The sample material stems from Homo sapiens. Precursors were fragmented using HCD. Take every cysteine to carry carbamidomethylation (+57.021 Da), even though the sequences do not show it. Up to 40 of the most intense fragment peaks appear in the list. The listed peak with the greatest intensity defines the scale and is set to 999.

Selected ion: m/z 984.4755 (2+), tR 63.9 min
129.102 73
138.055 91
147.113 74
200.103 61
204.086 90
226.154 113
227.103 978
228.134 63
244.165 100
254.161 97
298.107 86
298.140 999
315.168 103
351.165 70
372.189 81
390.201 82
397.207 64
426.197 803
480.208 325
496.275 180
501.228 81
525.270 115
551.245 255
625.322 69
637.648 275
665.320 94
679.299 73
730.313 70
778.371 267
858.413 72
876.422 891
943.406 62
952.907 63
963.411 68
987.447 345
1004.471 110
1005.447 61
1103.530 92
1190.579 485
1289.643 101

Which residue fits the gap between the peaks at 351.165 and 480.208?
For a gap of 129.043, the match is glutamate (E), with residue mass 129.043.

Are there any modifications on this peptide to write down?
Yes. Mods: cyclisation to pyroglutamate on the N-terminus.

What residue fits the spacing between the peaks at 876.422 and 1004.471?
The gap is 128.049, which matches glutamine (Q), residue mass 128.059.

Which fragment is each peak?
147.113	y1+
390.201	y3+
665.320	y5+
876.422	y7+
1004.471	y8+
1103.530	y9+
1190.579	y10+
1289.643	y11+
351.165	b4+
480.208	b5+
551.245	b6+
679.299	b7+
778.371	b8+
129.102	y1-H2O+
372.189	y3-H2O+
501.228	y4-NH3+
858.413	y7-H2O+
987.447	y8-NH3+
200.103	internal AQ
227.103	internal PE
228.134	internal QV
298.140	internal APE
315.168	internal QVS
426.197	internal PEAQ
730.313	internal PNFQQD

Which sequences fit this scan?
(-17.03)-QAAPEAQVSVQPNFQQDK
Conf.: firm, 99%
Could also be: nothing close